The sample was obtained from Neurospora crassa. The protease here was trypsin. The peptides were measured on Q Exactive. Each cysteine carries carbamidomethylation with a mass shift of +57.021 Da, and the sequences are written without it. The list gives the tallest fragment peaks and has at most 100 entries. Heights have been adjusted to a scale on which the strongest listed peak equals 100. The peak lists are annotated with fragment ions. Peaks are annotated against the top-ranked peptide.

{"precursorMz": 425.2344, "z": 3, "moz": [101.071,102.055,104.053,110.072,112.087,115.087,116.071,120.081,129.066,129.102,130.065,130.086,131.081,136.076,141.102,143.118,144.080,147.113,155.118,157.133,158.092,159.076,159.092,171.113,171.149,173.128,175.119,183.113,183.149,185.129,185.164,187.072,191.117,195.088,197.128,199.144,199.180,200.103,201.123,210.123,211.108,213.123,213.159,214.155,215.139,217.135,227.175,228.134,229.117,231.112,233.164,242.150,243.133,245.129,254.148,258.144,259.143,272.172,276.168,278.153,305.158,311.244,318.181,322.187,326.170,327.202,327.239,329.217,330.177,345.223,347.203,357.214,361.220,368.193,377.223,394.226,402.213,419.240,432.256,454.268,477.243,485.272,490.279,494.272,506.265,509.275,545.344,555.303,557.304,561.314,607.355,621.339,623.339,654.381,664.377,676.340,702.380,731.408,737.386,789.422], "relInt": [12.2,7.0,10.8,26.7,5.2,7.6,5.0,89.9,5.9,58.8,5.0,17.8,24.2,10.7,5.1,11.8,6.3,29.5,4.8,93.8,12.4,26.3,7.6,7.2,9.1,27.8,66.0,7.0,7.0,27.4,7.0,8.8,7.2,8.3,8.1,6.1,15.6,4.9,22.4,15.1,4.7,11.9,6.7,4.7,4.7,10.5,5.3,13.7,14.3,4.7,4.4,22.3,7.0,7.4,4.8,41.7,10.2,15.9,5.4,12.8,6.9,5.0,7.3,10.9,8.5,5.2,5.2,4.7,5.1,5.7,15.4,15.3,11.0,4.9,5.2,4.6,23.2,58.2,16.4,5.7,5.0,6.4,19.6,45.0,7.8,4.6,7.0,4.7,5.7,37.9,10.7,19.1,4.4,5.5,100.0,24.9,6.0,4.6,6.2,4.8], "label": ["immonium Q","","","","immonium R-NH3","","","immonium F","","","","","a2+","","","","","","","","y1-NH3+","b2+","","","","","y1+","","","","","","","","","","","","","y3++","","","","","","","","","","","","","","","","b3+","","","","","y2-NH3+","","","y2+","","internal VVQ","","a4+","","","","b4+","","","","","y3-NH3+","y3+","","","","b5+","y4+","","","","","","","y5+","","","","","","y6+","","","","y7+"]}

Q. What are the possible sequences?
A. SAVVQIDAAPFR, probability 99%

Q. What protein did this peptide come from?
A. 40S ribosomal protein S8 (NCU08500, V5IPM8), residues 99 to 110.

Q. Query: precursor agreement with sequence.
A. theoretical_mz=425.2348; error=-1.0 ppm.

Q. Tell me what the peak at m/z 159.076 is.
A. At m/z 159.076: b2+, corresponding to the first 2 residues (SA), charge 1+.